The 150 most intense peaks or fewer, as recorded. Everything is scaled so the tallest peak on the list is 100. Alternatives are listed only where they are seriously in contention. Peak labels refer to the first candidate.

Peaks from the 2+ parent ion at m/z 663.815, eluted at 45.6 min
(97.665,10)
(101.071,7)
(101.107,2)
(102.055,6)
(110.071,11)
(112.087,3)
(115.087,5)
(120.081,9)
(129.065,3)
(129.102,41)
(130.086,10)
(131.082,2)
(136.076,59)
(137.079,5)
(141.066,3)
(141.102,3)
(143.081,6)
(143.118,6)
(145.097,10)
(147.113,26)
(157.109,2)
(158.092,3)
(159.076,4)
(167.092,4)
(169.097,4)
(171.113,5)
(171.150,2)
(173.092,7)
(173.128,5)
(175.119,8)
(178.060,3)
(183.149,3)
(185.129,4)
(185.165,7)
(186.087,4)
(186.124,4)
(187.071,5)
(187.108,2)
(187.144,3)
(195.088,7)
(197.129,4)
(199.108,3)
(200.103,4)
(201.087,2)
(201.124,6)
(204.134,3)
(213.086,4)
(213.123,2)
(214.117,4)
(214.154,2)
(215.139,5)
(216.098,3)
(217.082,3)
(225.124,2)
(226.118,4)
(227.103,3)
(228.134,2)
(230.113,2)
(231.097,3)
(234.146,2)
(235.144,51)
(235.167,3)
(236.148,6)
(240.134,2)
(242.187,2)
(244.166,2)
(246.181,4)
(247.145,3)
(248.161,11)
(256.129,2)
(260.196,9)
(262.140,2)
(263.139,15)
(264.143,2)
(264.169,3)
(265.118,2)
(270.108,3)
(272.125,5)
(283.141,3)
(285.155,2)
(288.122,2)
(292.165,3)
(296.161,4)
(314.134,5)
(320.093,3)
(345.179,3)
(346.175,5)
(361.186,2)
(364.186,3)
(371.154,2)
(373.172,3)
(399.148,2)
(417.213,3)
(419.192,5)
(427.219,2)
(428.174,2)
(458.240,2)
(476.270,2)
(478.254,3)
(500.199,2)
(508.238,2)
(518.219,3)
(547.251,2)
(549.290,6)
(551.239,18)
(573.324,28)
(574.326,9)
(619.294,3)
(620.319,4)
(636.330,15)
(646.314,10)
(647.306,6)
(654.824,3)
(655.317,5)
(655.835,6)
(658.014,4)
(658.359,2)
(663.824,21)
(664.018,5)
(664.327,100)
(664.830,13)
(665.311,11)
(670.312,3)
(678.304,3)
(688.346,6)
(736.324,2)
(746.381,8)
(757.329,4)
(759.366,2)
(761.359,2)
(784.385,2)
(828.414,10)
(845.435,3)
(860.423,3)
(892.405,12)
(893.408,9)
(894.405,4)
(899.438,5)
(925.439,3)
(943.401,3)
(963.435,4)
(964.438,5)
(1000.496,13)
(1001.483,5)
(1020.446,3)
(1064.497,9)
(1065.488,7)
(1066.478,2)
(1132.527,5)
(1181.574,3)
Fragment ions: immonium K at 101.107, y1-H2O at 129.102, y1-NH3 at 130.086, immonium Y at 136.076, immonium Y iso1 at 137.079, y1 at 147.113, int. TAG at 230.113, a2 at 235.144, a2 iso1 at 236.148, y2-H2O at 242.187, y2 at 260.196, b2 at 263.139, b2 iso1 at 264.143, int. N[Deamidated]PT at 314.134, int. GM[Oxidation]N[Deamidated] at 320.093, b3-H2O at 346.175, b3 at 364.186, b4-H2O at 417.213, int. PTDL at 427.219, y4 at 476.270, y5 at 573.324, y5 iso1 at 574.326, y6 at 688.346, y8-CH4SO at 828.414, y8 at 892.405, y8 iso1 at 893.408, y8 iso2 at 894.405, y9 at 963.435, y9 iso1 at 964.438, y10-CH4SO at 1000.496, y10 at 1064.497
Putative peptide: YVTAGM[Oxidation]N[Deamidated]PTDLK (prob. 99%)
Share of listed intensity explained: 37%
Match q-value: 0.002
Neutral mass: 1325.615 Da
Order not shown by the fragments: Y1-V2, G5-M6, T9-D10

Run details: The sample: organism: Homo sapiens; material: dental calculus (archaeological). The digesting enzyme was trypsin. For these measurements the instrument was Q Exactive Plus and fragmentation was done by HCD.